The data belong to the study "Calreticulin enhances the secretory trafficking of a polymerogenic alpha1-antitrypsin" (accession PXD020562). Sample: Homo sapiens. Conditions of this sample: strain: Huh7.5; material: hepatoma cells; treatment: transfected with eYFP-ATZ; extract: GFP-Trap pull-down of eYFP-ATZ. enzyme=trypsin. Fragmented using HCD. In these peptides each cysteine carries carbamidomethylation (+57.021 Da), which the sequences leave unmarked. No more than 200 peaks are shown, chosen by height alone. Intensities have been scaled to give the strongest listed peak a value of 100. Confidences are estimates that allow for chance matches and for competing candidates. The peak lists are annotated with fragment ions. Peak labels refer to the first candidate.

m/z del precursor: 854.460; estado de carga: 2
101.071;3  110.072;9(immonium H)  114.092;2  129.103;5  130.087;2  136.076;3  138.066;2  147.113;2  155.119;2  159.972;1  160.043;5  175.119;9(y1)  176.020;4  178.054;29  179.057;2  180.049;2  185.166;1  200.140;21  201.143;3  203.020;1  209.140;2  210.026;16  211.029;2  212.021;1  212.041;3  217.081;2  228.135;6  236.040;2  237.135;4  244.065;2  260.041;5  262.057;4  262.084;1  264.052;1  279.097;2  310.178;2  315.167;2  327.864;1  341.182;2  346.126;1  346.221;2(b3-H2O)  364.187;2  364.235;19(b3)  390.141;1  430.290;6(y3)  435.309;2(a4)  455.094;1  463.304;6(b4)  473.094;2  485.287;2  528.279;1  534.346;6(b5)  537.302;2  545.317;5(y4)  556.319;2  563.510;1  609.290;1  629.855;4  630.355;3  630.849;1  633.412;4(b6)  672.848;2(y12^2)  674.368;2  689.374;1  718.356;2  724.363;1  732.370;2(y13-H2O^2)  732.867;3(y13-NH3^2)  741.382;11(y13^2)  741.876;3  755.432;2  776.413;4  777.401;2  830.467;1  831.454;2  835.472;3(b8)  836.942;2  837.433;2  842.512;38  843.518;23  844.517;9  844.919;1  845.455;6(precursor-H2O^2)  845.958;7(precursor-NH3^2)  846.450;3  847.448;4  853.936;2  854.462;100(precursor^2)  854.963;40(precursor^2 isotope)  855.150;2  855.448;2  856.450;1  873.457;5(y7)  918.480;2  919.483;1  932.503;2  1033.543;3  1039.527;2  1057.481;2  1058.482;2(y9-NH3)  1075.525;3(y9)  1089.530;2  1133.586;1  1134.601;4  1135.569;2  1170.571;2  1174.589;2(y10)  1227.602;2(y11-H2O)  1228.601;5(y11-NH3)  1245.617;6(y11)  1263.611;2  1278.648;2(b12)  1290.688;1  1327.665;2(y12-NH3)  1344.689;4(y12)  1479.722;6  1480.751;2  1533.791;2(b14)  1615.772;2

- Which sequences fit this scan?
  LLHVAVSDVNDDVRR [very high, 99%]

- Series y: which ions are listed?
  y1, y3, y4, y7, y9, y10, y11, y12 and y13.

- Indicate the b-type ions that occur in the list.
  b3, b4, b5, b6, b8, b12 and b14.

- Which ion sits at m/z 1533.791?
  The ion at m/z 1533.791 is b14, corresponding to the first 14 residues (LLHVAVSDVNDDVR), charge 1+.